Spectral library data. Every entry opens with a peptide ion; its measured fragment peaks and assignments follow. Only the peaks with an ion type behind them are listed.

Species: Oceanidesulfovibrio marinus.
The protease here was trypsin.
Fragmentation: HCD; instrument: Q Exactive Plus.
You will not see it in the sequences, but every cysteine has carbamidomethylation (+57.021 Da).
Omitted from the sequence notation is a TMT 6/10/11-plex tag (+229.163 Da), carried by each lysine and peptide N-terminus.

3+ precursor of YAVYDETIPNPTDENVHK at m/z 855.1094
102.055 73 E immonium
136.075 68 Y immonium
184.108 87 int(PN-CO)
212.103 372 int(PN)
230.170 154 cleaved tag
245.077 85 int(DE)
257.170 180 y2^2
376.275 374 y1
393.233 66 b1
428.247 71 y5^2
464.270 110 b2
513.334 632 y2
525.230 76 int(PNPTD)
563.338 330 b3
575.805 116 y8-H2O^2
584.811 924 y8^2
612.402 123 y3
641.832 95 y9^2
681.354 112 y10-H2O^2
681.849 173 y10-NH3^2
690.359 999 y10^2
726.401 165 b4
841.428 333 b5
970.467 259 b6
1053.509 331 b7-H2O
1071.518 657 b7
1166.593 291 b8-H2O
1168.613 361 y8
1184.603 442 b8
1282.658 79 y9
1379.710 434 y10
1395.694 62 b10
1396.699 70 b10+i
Estimated probability: 99%

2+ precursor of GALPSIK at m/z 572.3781
230.170 999 cleaved tag
287.191 135 b1
330.233 181 a2
358.228 619 b2
376.275 771 y1
385.255 84 y5-NH3^2
443.317 239 a3
471.312 932 b3
489.359 99 y2
655.393 87 b5
673.443 906 y4
768.480 90 b6
786.533 121 y5
Estimated probability: 95%